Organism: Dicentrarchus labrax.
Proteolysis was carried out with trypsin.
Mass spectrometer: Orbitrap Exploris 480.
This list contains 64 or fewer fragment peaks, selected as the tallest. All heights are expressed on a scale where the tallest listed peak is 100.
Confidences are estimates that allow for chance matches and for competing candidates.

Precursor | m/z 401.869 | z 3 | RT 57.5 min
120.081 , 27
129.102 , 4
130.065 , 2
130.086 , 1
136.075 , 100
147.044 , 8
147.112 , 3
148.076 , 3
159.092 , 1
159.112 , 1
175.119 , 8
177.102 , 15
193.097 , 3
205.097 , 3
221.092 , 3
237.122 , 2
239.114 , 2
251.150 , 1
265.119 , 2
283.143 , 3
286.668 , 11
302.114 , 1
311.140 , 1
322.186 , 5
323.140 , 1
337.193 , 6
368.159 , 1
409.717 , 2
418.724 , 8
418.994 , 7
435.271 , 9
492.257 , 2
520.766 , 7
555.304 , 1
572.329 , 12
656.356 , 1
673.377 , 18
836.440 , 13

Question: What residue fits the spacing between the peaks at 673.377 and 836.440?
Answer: The spacing comes out at 163.063. That corresponds to tyrosine (Y), residue mass 163.063.

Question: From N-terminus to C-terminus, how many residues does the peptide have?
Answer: Its length is 9 residues.

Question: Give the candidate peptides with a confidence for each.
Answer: YGFYTHLFR
Match confidence: firm

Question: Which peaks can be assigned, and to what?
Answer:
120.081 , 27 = imm F
129.102 , 4 = unassigned
130.065 , 2 = unassigned
130.086 , 1 = unassigned
136.075 , 100 = imm Y
147.044 , 8 = unassigned
147.112 , 3 = unassigned
148.076 , 3 = unassigned
159.092 , 1 = unassigned
159.112 , 1 = unassigned
175.119 , 8 = y1
177.102 , 15 = GF-CO internal
193.097 , 3 = a2
205.097 , 3 = GF internal
221.092 , 3 = b2
237.122 , 2 = YT-CO internal
239.114 , 2 = TH internal
251.150 , 1 = HL internal
265.119 , 2 = YT internal
283.143 , 3 = FY-CO internal
286.668 , 11 = y4^2+
302.114 , 1 = unassigned
311.140 , 1 = FY internal
322.186 , 5 = y2
323.140 , 1 = unassigned
337.193 , 6 = y5^2+
368.159 , 1 = b3
409.717 , 2 = y6-H2O^2+
418.724 , 8 = y6^2+
418.994 , 7 = unassigned
435.271 , 9 = y3
492.257 , 2 = y7^2+
520.766 , 7 = y8^2+
555.304 , 1 = y4-NH3
572.329 , 12 = y4
656.356 , 1 = y5-NH3
673.377 , 18 = y5
836.440 , 13 = y6